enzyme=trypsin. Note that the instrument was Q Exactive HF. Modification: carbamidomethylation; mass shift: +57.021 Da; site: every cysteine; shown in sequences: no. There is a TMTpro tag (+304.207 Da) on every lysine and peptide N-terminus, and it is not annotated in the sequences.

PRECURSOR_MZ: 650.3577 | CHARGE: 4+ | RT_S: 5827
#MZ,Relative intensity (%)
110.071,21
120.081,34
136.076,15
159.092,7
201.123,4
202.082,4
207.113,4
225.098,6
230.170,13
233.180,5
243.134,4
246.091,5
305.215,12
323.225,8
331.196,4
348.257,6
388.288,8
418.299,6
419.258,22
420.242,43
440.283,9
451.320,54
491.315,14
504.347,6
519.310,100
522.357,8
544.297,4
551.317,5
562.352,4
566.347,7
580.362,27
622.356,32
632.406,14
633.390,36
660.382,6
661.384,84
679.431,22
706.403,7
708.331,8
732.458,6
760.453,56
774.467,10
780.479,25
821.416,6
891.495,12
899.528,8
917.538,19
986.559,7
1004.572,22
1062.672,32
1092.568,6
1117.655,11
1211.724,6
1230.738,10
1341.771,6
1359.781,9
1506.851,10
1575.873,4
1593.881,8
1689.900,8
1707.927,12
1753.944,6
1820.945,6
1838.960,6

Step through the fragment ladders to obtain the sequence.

Precursor neutral mass is 2597.402 Da (m/z 650.3577, charge state 4+).

For the y series, read from the C-terminus and start from water plus a proton (19.018):
y1 451.320: +432.302 = K(+304.21)
y2 580.362: +129.042 = E
y3 679.431: +99.069 = V
y4 780.479: +101.048 = T
y5 917.538: +137.059 = H
y6 1004.572: +87.034 = S
y7 1117.655: +113.083 = L/I
y8 1230.738: +113.083 = L/I
y9 1359.781: +129.043 = E
y10 1506.851: +147.070 = F
y11 1593.881: +87.030 = S
y12 1707.927: +114.046 = N
y13 1838.960: +131.033 = M
Remaining mass between the last y ion and MH+: 759.45 = an open gap

b ions in order from the N-terminus, measured from a proton (1.007):
b1 419.258: +418.251 = N with the terminal +304.21
b3 661.384: +242.126 = a gap consistent with E + L/I
b4 760.453: +99.069 = V
b5 891.495: +131.042 = M
b7 1092.568: +201.073 = a gap consistent with N + S

Putting the steps together: N<gap 242.126>VMNSFELLSHTVEK. This is not a full sequence. Any L could be I.

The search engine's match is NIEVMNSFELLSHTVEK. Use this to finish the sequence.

IE weighs 242.127, for the gap of 242.126.
The peptide's calculated mass is 2597.402 Da.

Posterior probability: 0.99
Explained peaks: 110.071 [imm H]; 120.081 [imm F]; 201.123 [internal-LS]; 202.082 [internal-NS]; 225.098 [internal-SH]; 243.134 [internal-IE]; 246.091 [internal-MN]; 305.215 [cleaved tag]; 419.258 [b1]; 451.320 [y1]; 504.347 [a2]; 562.352 [y2-H2O]; 580.362 [y2]; 633.390 [a3]; 661.384 [b3]; 679.431 [y3]; 732.458 [a4]; 760.453 [b4]; 780.479 [y4]; 891.495 [b5]; 899.528 [y5-H2O]; 917.538 [y5]; 986.559 [y6-H2O]; 1004.572 [y6]; 1092.568 [b7]; 1117.655 [y7]; 1230.738 [y8]; 1341.771 [y9-H2O]; 1359.781 [y9]; 1506.851 [y10]; 1575.873 [y11-H2O]; 1593.881 [y11]; 1689.900 [y12-H2O]; 1707.927 [y12]; 1820.945 [y13-H2O]; 1838.960 [y13]